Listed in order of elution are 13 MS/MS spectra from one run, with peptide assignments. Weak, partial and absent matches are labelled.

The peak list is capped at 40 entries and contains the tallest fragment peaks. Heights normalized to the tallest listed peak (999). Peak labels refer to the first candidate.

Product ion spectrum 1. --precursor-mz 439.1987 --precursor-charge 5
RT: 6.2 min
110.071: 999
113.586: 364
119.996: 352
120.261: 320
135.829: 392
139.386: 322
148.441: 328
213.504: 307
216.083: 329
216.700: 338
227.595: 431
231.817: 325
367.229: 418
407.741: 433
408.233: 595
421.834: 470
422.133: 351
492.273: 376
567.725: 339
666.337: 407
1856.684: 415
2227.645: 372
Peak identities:
666.337 y6
367.229 b1
110.071 Imm-H
Sequences that fit:
- (+229.16)-HQC(+57.02)TC(+57.02)GNTNSHPEHAGR [tentative]

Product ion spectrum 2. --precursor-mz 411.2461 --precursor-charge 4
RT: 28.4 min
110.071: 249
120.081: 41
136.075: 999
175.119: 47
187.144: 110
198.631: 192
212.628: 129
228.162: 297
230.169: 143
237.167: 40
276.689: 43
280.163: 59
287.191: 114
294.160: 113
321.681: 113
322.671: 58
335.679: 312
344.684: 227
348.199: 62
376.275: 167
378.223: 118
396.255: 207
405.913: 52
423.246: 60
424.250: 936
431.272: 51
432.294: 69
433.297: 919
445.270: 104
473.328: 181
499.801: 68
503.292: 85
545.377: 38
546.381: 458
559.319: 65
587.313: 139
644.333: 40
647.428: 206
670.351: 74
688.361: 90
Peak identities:
175.119 y1
503.292 y4
445.270 b4^2
110.071 Imm-H
230.169 whole tag
Sequences that fit:
- (+229.16)-K(+229.16)MGNHLTNLR [good]
Probable co-eluting peptide: (+229.16)-GHYTIGK(+229.16) (3+, m/z 411.92): y1 376.275, b2 424.250, y2 433.297, y3 546.381, b3 587.313, y4 647.428, b4 688.361

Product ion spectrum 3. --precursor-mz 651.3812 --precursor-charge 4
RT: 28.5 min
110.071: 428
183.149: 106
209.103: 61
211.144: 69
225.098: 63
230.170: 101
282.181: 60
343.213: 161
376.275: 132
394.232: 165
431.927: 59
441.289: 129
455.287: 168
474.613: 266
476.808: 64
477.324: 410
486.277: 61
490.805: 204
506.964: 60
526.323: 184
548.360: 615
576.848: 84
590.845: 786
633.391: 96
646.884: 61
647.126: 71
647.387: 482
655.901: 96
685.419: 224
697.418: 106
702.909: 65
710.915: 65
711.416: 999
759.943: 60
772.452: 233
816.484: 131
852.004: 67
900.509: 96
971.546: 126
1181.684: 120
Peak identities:
376.275 y1
477.324 y2
548.360 y3
685.419 y4
343.213 y4^2
772.452 y5
900.509 y6
971.546 y7
486.277 y7^2
1181.684 y9
455.287 b4^2
490.805 b5^2
526.323 b6^2
590.845 b7^2
394.232 b7^3
647.387 b8^2
431.927 b8^3
711.416 b9^2
474.613 b9^3
759.943 b10^2
506.964 b10^3
816.484 b11^2
852.004 b12^2
702.909 b9-NH3^2
646.884 prec-H2O^4
647.126 prec-NH3^4
183.149 int PL-CO
209.103 int HA
211.144 int PL
225.098 int SH
282.181 int PLA
110.071 Imm-H
230.170 whole tag
Sequences that fit:
- (+229.16)-K(+229.16)GQHAAEIQPLAQSHATK(+229.16) [firm]

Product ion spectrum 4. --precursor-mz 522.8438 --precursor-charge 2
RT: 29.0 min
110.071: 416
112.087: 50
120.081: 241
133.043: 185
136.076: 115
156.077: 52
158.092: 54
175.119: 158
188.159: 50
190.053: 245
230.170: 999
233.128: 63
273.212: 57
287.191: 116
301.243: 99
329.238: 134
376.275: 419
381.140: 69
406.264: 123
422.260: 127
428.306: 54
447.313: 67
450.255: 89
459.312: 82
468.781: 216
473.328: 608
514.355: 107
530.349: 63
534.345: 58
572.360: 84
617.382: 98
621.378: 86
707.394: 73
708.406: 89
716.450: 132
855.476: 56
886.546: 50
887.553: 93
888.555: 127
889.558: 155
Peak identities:
175.119 y1
617.382 y5
716.450 y6
329.238 b1
428.306 b2
158.092 y1-NH3
301.243 a1
112.087 Imm-R-NH3
230.170 whole tag
Sequences that fit:
- (+229.16)-VVIVVMR [tentative]
- (+229.16)-VVLVVMR [tentative]

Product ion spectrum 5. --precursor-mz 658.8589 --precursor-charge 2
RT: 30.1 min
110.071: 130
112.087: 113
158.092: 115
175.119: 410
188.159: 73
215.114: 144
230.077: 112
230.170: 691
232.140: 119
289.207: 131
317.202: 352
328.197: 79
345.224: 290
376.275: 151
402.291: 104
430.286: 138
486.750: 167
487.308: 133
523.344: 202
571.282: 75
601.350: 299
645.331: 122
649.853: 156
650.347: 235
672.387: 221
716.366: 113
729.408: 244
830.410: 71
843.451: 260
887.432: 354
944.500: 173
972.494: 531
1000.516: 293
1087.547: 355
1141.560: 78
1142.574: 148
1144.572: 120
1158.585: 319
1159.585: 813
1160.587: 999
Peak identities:
175.119 y1
232.140 y2
345.224 y3
645.331 y6
716.366 y7
830.410 y8
887.432 y9
1000.516 y10
317.202 b1
430.286 b2
487.308 b3
601.350 b4
672.387 b5
729.408 b6
843.451 b7
972.494 b8
158.092 y1-NH3
215.114 y2-NH3
328.197 y3-NH3
571.282 y5-NH3
289.207 a1
402.291 a2
944.500 a8
649.853 prec-H2O^2
650.347 prec-NH3^2
112.087 Imm-R-NH3
230.170 whole tag
Sequences that fit:
- (+229.16)-SLGNAGNEIGR [firm]

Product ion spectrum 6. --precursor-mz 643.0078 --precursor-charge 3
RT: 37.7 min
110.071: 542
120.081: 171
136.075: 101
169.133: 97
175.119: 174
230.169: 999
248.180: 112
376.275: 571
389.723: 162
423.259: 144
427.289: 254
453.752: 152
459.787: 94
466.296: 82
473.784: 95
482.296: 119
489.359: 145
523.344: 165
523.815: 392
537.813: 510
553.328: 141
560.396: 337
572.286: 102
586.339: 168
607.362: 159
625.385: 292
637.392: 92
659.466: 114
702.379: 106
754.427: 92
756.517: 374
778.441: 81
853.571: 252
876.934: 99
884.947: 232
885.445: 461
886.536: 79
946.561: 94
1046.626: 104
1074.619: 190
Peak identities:
376.275 y1
607.362 y4
754.427 y5
586.339 b4
120.081 Imm-F
230.169 whole tag
Sequences that fit:
- (+229.16)-GVEAARDNMFSGSK(+229.16) [good]

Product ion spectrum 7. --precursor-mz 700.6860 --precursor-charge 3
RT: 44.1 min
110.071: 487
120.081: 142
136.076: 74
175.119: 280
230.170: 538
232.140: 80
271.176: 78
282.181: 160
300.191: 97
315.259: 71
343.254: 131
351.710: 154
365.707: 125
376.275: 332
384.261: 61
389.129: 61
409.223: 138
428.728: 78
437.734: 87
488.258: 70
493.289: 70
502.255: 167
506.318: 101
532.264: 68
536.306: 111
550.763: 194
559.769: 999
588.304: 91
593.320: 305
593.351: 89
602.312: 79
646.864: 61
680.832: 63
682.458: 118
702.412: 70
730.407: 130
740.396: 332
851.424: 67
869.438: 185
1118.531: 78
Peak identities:
376.275 y1
536.306 y2
740.396 y4
869.438 y5
343.254 b1
506.318 b2
593.351 b3
730.407 b4
365.707 b4^2
409.223 b5^2
437.734 b6^2
502.255 b7^2
1118.531 b8
559.769 b8^2
680.832 b10^2
851.424 y5-H2O
428.728 b6-H2O^2
550.763 b8-H2O^2
315.259 a1
702.412 a4
389.129 int SGED
110.071 Imm-H
120.081 Imm-F
136.076 Imm-Y
230.170 whole tag
Sequences that fit:
- (+229.16)-IYSHSGEDIEFGC(+57.02)K(+229.16) [firm]

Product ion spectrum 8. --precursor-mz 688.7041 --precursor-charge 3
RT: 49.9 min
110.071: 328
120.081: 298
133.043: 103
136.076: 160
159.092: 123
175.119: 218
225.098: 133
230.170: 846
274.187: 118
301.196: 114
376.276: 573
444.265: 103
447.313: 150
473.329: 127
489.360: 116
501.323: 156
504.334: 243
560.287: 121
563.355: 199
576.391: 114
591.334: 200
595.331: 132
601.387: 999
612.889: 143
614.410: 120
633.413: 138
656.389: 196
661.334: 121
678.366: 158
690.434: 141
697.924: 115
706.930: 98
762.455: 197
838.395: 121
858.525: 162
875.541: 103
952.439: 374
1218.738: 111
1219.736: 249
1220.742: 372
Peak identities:
376.276 y1
447.313 y2
504.334 y3
601.387 y4
301.196 y4^2
444.265 b2
591.334 b3
678.366 b4
838.395 b5
952.439 b6
120.081 Imm-F
133.043 Imm-C(cam)
230.170 whole tag
Sequences that fit:
- (+229.16)-DVFSC(+57.02)NVGNLQPGAK(+229.16) [firm]

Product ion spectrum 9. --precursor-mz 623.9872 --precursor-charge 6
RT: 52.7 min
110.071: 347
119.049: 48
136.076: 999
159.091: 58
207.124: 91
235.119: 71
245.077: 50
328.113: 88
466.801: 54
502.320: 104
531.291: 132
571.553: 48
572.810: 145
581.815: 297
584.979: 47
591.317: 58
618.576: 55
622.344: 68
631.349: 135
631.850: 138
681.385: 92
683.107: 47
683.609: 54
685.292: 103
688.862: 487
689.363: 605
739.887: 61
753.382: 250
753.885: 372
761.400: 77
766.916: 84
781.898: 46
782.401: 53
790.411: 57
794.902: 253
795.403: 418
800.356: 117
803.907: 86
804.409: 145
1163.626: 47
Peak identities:
800.356 y7
466.801 b4^2
502.320 b5^2
681.385 b8^2
766.916 b10^2
761.400 b16^3
235.119 y2-H2O
685.292 y6-H2O
110.071 Imm-H
136.076 Imm-Y
159.091 Imm-W
Sequences that fit:
- (+229.16)-TK(+229.16)PFAWGDGNHTLFHNPHVNPLPTGYEHP [tentative]

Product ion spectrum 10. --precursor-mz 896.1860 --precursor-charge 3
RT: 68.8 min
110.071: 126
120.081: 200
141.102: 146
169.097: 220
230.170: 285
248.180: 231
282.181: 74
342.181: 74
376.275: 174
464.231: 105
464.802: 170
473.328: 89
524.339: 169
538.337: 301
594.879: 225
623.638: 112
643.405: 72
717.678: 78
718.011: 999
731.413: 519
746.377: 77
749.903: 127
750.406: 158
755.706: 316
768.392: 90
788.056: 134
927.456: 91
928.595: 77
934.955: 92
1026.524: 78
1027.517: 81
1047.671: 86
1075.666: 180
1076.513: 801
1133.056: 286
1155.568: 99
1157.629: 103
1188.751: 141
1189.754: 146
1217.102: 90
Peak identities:
376.275 y1
731.413 y4
1157.629 y8
749.903 y11^2
928.595 b5
464.802 b5^2
1075.666 b6
538.337 b6^2
1188.751 b7
594.879 b7^2
643.405 b8^2
1047.671 a6
342.181 int PPF
120.081 Imm-F
230.170 whole tag
750.406 y11^2 M+1
1189.754 b7 M+1
Sequences that fit:
- (+229.16)-K(+229.16)ANVGFLPPFPTLDPEEK(+229.16) [good]

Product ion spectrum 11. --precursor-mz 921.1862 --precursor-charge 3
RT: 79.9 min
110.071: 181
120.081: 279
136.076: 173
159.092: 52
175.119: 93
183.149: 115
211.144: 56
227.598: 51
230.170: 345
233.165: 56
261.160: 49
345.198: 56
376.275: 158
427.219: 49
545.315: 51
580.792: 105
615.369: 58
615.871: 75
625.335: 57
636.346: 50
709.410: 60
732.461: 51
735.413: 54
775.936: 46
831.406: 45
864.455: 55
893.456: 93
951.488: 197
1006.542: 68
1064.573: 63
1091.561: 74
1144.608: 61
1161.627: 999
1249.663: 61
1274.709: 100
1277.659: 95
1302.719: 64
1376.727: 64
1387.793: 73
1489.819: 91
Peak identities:
376.275 y1
709.410 y4
615.369 y6^2
345.198 b1
545.315 b3
893.456 b6
1006.542 b7
120.081 Imm-F
136.076 Imm-Y
230.170 whole tag
615.871 y6^2 M+1
Sequences that fit:
- (+229.16)-DSIFSNLIGQLDYK(+229.16)GFEK(+229.16) [good]

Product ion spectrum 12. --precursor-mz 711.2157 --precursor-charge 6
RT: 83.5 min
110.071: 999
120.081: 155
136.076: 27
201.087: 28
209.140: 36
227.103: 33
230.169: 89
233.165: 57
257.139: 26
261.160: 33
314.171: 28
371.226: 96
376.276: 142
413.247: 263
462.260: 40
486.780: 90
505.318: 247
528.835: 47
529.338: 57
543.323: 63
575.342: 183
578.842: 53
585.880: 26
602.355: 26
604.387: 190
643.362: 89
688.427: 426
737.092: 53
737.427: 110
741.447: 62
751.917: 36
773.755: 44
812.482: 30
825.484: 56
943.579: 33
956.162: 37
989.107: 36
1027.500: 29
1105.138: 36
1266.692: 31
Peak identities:
376.276 y1
505.318 y2
604.387 y3
741.447 y4
371.226 y4^2
812.482 y5
1266.692 y9
1105.138 y15^2
737.092 y15^3
462.260 b2
575.342 b3
688.427 b4
825.484 b5
413.247 b5^2
486.780 b6^2
543.323 b7^2
578.842 b8^2
643.362 b9^2
1027.500 b15^2
201.087 int AE
227.103 int PE
233.165 int FL-CO
261.160 int FL
314.171 int LAE
943.579 int PEVLK(+229.16)F
110.071 Imm-H
120.081 Imm-F
230.169 whole tag
737.427 y15^3 M+1
Sequences that fit:
- (+229.16)-MTLLHFLAELC(+57.02)ENDHPEVLK(+229.16)FPDELAHVEK(+229.16) [firm]

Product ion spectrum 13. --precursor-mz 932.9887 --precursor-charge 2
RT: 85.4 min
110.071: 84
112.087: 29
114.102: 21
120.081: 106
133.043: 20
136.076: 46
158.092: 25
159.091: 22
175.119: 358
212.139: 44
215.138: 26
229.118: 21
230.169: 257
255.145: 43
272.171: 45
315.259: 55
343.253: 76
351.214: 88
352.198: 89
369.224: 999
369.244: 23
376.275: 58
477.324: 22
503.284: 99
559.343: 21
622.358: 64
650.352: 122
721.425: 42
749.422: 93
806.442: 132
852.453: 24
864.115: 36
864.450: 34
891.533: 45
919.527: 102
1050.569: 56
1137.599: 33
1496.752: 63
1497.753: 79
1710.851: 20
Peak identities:
175.119 y1
272.171 y2
369.224 y3
343.253 b1
503.284 b2
650.352 b3
749.422 b4
806.442 b5
919.527 b6
1050.569 b7
1137.599 b8
1496.752 b11
158.092 y1-NH3
255.145 y2-NH3
351.214 y3-H2O
352.198 y3-NH3
315.259 a1
622.358 a3
721.425 a4
891.533 a6
229.118 int ID
112.087 Imm-R-NH3
120.081 Imm-F
133.043 Imm-C(cam)
230.169 whole tag
1497.753 b11 M+1
Sequences that fit:
- (+229.16)-LC(+57.02)FVGLMSMIDPPR [firm]

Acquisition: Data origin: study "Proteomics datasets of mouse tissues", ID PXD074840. The sample material stems from Mus musculus. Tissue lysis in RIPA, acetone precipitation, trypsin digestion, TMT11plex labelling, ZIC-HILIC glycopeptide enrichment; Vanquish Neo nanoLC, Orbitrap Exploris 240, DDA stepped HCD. Sample conditions: strain: C57BL/6N; sex: male and female mixed in TMT set. Protein cleavage by trypsin. The peptide ions were fragmented by HCD; the mass spectrometer was Orbitrap Exploris 240.